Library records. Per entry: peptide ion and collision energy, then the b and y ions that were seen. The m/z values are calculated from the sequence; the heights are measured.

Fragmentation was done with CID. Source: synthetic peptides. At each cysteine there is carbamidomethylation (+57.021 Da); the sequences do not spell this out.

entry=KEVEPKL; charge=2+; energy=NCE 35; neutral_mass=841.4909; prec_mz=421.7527
#m/z,Abund %,ion
132.102,5,y1
258.145,8,b2
260.197,3,y2
292.158,3,b5++
356.205,17,b6++
357.213,100,b3
486.256,55,b4
583.309,14,b5
585.361,17,y5
711.404,20,b6
714.403,36,y6

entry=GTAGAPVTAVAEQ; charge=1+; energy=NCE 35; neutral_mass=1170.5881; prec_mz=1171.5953
#m/z,Abund %,ion
446.225,1,y4
455.225,1,b6
554.293,14,b7
618.309,14,y6
655.341,7,b8
726.378,21,b9
814.430,24,y8
825.446,58,b10
896.484,34,b11
942.489,13,y10
1025.526,100,b12

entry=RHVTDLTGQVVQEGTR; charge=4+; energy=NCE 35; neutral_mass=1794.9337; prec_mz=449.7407
#m/z,Abund %,ion
175.119,1,y1
276.167,2,y2
295.648,10,y5++
333.188,13,y3
336.846,3,b9+++
345.182,10,y6++
361.701,2,b6++
369.868,22,b10+++
393.236,7,b3
394.717,3,y7++
402.891,100,b11+++
412.225,8,b7++
440.735,15,b8++
462.231,16,y4
487.257,2,y9++
488.592,20,b13+++
494.283,1,b4
504.765,34,b9++
507.599,2,b14+++
537.781,2,y10++
541.281,2,b15+++
554.299,66,b10++
590.289,55,y5
603.833,23,b11++
609.310,2,b5
667.862,6,b12++
689.358,7,y6

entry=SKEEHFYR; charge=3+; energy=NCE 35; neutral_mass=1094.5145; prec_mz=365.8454
#m/z,Abund %,ion
175.119,13,y1
216.134,13,b2
243.129,9,y3++
306.143,78,b5++
311.658,35,y4++
338.182,47,y2
345.177,29,b3
376.180,22,y5++
379.677,7,b6++
440.701,100,y6++
461.209,9,b7++
474.219,9,b4
485.251,85,y3
504.749,29,y7++
611.278,9,b5
622.310,5,y4

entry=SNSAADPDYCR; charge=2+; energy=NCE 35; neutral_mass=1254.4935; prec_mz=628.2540
#m/z,Abund %,ion
202.082,4,b2
289.114,4,b3
335.150,6,y2
360.151,5,b4
413.163,11,y6++
431.188,11,b5
498.213,6,y3
527.717,22,y9++
546.215,35,b6
613.240,2,y4
710.293,100,y5
758.295,2,b8
825.320,59,y6
896.357,40,y7
921.358,4,b9
967.394,14,y8
1054.426,15,y9
1081.389,2,b10